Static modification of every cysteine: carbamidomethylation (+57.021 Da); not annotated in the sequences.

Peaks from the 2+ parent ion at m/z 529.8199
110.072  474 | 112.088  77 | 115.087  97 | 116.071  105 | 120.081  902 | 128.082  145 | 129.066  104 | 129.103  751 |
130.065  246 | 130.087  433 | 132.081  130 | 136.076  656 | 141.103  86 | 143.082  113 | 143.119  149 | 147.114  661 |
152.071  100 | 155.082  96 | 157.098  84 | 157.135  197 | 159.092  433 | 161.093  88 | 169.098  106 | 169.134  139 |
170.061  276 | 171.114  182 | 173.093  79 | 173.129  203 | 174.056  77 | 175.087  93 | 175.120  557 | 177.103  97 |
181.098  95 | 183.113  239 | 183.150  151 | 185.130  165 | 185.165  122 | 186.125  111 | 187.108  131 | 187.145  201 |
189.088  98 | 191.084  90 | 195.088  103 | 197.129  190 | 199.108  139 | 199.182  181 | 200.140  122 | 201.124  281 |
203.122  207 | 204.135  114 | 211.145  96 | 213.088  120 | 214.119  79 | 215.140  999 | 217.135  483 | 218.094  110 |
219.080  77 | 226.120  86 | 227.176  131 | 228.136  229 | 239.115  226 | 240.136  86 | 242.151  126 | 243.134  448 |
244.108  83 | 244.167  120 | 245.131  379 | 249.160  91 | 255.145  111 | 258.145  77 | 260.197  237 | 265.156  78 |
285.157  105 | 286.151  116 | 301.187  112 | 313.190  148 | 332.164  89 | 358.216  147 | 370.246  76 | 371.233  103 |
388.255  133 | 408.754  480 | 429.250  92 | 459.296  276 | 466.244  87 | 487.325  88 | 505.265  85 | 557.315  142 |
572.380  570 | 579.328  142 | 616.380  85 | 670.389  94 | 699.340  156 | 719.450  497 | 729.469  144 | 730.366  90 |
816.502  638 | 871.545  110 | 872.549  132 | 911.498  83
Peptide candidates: {"LEPFLAQLK": 0.99}
Modifications: none | Monoisotopic mass: 1057.6172 Da | Share of listed intensity explained: 38% | Bond coverage: 7 of 8 | Observed mass: 1057.625 Da | Order taken from the database: L1-E2
Peak labels: F immonium = 120.081; y1-H2O = 129.103; y1-NH3 = 130.087; y1 = 147.114; a2 = 215.140; b2 = 243.134; y2 = 260.197; int LAQ = 313.190; int PFL = 358.216; y3-H2O = 370.246; y3-NH3 = 371.233; y3 = 388.255; y7 2+ = 408.754; int PFLA = 429.250; y4 = 459.296; int PFLAQ = 557.315; y5 = 572.380; y6 = 719.450; y7 = 816.502

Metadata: The enzyme used for digestion was trypsin. Fragmentation by HCD; spectra measured on Q Exactive HF-X.